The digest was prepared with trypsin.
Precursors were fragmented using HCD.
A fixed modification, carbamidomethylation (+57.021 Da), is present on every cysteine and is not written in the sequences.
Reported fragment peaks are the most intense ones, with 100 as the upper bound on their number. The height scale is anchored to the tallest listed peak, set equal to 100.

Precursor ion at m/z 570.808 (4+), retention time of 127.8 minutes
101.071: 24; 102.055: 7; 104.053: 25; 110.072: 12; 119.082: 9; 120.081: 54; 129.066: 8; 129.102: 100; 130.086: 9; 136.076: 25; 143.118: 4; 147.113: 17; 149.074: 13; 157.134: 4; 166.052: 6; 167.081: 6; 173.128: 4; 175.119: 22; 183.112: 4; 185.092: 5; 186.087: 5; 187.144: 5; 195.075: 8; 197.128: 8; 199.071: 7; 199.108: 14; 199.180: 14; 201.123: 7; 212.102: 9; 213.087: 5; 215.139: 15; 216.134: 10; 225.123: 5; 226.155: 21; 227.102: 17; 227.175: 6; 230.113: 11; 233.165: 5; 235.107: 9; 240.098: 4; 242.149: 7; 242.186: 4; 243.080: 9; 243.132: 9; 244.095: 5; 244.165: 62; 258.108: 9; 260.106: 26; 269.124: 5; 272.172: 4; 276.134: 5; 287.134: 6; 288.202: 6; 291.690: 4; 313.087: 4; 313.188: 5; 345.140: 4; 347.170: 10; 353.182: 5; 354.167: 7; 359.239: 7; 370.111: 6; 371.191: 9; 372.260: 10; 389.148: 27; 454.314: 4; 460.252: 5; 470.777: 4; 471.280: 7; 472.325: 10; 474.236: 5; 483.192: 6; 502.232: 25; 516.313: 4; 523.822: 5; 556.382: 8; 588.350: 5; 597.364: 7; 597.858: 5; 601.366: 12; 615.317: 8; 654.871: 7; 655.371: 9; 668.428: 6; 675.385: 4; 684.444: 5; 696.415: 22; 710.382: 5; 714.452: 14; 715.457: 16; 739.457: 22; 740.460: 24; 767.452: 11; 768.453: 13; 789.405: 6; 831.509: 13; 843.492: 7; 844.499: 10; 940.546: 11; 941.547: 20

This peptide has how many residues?
Residue count: 19.

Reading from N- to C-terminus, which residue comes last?
The residue is lysine (K).

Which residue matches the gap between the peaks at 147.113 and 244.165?
Delta = 97.052; match: proline (P) (residue mass 97.053).

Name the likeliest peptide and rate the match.
MQELLQTQDFSKFQALKPK
Estimated confidence: 0.99
Alternatives: nothing close

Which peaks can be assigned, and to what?
101.071 is immonium Q, 102.055 is immonium E, 104.053 is immonium M, 120.081 is immonium F, 129.102 is y1-H2O+, 130.086 is y1-NH3+, 147.113 is y1+, 226.155 is y2-H2O+, 243.080 is b2-NH3+, 244.165 is y2+, 260.106 is b2+, 313.188 is internal QAL, 345.140 is internal TQD, 347.170 is internal FQA, 353.182 is internal QEL-H2O, 371.191 is internal QEL, 372.260 is y3+, 389.148 is b3+, 460.252 is internal FQAL, 474.236 is a4+, 502.232 is b4+, 523.822 is y9++, 556.382 is y5+, 588.350 is y10-H2O++, 615.317 is b5+, 654.871 is y11++, 655.371 is y11++ M+1, 684.444 is y6+, 710.382 is y12-NH3++, 831.509 is y7+

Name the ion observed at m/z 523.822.
m/z 523.822 is assigned as y9++, that is, the last 9 residues (SKFQALKPK), charge 2+.